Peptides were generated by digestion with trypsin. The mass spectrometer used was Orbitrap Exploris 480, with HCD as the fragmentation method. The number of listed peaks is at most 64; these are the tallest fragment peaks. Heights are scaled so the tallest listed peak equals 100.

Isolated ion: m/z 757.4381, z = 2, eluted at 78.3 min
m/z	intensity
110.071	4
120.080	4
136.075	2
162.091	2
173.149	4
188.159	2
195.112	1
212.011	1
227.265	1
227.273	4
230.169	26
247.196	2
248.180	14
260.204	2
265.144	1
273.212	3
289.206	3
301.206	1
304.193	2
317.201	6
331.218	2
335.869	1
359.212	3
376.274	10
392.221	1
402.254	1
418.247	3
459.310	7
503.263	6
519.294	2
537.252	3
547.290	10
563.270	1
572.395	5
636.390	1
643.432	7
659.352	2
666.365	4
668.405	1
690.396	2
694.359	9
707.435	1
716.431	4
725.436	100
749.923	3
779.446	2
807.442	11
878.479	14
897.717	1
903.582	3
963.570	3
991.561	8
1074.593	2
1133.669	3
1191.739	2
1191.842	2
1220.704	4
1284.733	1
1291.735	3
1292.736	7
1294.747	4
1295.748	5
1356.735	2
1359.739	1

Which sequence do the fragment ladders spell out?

The precursor sits at m/z 757.4381 with charge 2+, so the neutral mass is 1512.862 Da.

y fragments, read from the C-terminus, starting with one water and one proton (19.018):
y1 376.274: +357.256 = K(+229.16)
y3 636.390: +260.116 = a gap that may be L/I + M(+15.99), or P + Y (this step gives no order)
y4 707.435: +71.045 = A
Interval from the last y ion to the full peptide (MH+): 806.43 = an unresolved gap

Series: b; read from: N-terminus; start: a proton (1.007):
b1 317.201: +316.194 = S with the terminal +229.16
b2 418.247: +101.046 = T
b3 547.290: +129.043 = E
b4 694.359: +147.069 = F
b5 807.442: +113.083 = L/I
b6 878.479: +71.037 = A
b7 991.561: +113.082 = L/I
Final b -> MH+ less water: 504.30 = a gap that may be K(+229.16) + M(+15.99) (this step gives no order)

From b 991.561, y 376.274 and the neutral mass: 147.04 = M(+15.99)

Assigned peptide [TMT6plex]-STEFLALM[Oxidation]K[TMT6plex], theoretical mass 1512.863 Da. The masses do not tell L from I, so that choice is not read from the ladders.

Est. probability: 99%
Fragment matches: 376.274 y1, 636.390 y3, 707.435 y4, 317.201 b1, 418.247 b2, 547.290 b3, 694.359 b4, 807.442 b5, 878.479 b6, 991.561 b7, 459.310 y2-CH4SO, 572.395 y3-CH4SO, 643.432 y4-CH4SO, 690.396 y4-NH3, 903.582 y6-CH4SO, 1133.669 y8-CH4SO, 1074.593 b8-CH4SO, 289.206 a1, 519.294 a3, 666.365 a4, 779.446 a5, 963.570 a7, 725.436 parent-CH4SO++, 120.080 immonium F, 230.169 cleaved tag